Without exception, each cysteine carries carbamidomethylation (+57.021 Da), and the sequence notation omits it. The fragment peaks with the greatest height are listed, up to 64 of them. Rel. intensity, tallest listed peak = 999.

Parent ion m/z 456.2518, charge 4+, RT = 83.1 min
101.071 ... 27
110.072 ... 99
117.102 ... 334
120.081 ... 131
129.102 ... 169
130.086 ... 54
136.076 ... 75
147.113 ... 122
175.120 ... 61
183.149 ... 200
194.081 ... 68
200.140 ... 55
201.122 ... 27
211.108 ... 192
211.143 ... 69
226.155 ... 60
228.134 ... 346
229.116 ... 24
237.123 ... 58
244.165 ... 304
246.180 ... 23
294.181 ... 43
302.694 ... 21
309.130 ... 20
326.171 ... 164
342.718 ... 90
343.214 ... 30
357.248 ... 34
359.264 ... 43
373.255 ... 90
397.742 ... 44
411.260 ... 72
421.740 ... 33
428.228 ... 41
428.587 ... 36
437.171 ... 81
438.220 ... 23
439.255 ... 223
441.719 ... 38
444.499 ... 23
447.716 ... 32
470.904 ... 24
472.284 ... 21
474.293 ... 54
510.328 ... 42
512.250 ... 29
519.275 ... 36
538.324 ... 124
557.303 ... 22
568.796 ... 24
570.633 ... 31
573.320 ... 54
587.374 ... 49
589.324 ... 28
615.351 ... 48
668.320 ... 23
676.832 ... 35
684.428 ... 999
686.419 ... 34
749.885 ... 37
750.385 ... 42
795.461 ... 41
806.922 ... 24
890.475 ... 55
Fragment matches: {"110.072": "imm(H)", "120.081": "imm(F)", "129.102": "y1-H2O", "130.086": "y1-NH3", "147.113": "y1", "183.149": "a2", "211.143": "b2", "226.155": "y2-H2O", "244.165": "y2", "309.130": "internal GNH", "326.171": "internal DIP", "357.248": "y3", "472.284": "y4", "568.796": "b10++", "573.320": "y5", "686.419": "y6", "749.885": "y13++", "750.385": "y13++ isotope"}
Top hit: LPIGNHFDKNITDIPK (prob. 99%)
Molecular formula: C83H132N22O24 | Calculated monoisotopic mass: 1820.9785 Da | Explained intensity: 29% | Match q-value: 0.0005 | Protein match: NADH dehydrogenase [ubiquinone] 1 alpha subcomplex assembly factor 4 (Ndufaf4, Q9D1H6) | Residues the ladder does not order: L1-P2, G4-N10

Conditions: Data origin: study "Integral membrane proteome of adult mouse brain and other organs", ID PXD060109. The origin of the sample is Mus musculus. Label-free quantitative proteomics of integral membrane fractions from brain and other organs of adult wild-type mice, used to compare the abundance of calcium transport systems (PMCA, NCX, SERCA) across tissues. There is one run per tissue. The sample: genotype: wild type; material: heart; extract: integral membrane fraction (carbonate-extracted); time: adult. Proteins were cut into peptides with trypsin.